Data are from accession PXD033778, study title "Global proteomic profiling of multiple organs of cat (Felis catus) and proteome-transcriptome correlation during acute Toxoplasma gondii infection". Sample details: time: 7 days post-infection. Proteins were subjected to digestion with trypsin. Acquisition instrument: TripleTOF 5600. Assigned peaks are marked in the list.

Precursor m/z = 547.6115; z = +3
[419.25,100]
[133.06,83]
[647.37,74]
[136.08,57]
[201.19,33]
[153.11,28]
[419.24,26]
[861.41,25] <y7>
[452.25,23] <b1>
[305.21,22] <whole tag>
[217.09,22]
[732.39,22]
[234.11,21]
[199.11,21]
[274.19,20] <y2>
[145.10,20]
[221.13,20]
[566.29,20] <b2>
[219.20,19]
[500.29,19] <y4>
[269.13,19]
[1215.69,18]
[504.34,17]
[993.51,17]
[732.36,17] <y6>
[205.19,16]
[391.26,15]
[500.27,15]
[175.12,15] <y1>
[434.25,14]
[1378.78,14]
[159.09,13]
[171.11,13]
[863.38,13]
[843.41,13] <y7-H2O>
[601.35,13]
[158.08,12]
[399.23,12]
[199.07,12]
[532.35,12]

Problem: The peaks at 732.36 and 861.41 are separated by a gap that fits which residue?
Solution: It works out to 129.05, which fits glutamate (E) (residue mass 129.04).

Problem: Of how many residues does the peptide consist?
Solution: The peptide has 11 residues.

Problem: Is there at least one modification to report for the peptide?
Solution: Yep: an iTRAQ 8-plex tag on the N-terminus and oxidation on M1.

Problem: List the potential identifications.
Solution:
1) [iTRAQ8plex]-M[Oxidation]NTLEMTPEVR (99%)

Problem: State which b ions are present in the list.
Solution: b1 and b2.